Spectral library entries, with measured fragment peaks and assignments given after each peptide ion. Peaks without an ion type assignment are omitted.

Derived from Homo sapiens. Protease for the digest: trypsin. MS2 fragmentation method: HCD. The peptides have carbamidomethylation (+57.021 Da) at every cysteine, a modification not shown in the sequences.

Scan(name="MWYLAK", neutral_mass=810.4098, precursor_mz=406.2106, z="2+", ions=[(129.103,3291,"y1-H2O"),(130.086,1446,"y1-NH3"),(136.075,868,"imm(Y)"),(147.113,2565,"y1"),(159.092,1435,"imm(W)"),(200.139,817,"y2-H2O"),(201.123,360,"y2-NH3"),(218.150,2737,"y2"),(290.132,6623,"a2"),(318.128,3000,"b2"),(331.234,1625,"y3"),(348.192,811,"int. YLA"),(463.235,1057,"int. WYL"),(481.192,317,"b3"),(494.298,9999,"y4"),(534.272,869,"int. WYLA"),(680.377,8992,"y5")])
Conf.: firm